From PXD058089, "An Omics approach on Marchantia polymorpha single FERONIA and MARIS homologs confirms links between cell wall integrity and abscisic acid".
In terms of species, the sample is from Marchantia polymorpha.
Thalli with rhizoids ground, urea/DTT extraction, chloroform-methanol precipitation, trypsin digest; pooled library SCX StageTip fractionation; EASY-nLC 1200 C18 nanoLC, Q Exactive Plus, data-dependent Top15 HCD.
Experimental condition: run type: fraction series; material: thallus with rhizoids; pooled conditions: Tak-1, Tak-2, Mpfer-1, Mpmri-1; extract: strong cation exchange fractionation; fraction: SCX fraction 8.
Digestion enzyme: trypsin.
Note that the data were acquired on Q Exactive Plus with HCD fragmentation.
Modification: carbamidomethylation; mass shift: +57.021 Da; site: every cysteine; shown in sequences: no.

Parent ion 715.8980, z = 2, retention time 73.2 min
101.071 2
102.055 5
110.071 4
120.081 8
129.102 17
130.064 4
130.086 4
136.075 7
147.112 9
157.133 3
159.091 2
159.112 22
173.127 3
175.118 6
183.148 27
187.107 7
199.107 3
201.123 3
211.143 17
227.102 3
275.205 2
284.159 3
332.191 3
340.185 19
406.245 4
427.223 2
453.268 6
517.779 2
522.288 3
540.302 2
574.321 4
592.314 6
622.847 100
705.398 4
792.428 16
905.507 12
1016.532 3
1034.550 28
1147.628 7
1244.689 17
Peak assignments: y1 +K (147.112); y2 +K (275.205); y3 +M (406.245); y5 +GE (592.314); y6 +I (705.398); y7 +S (792.428); y8 +I (905.507); y9 +E (1034.550); y9^2+ (517.779); y10 +I (1147.628); y10^2+ (574.321); y11 +P (1244.689); y11^2+ (622.847); b2 +SV (187.107); b3 +P (284.159); y1-H2O (129.102); y1-NH3 (130.086); y9-H2O (1016.532); a2 (159.112); IS-CO internal (173.127); PI-CO internal (183.148); IS internal (201.123); PI internal (211.143); PIE internal (340.185); PIEI internal (453.268); PIEIS internal (540.302); imm E (102.055)
Peptide matches: {"SVPIEISIGEMKK": 0.99}
Molecular formula: C63H111N15O20S
Monoisotopic mass: 1429.7851 Da
Precursor mass error: -2.5 ppm
Explained intensity: 88%
Protein match: NADP-dependent oxidoreductase domain-containing protein (AXG93_4905s1160, A0A176VKX2)
Order not shown by the fragments: S1-V2, G9-E10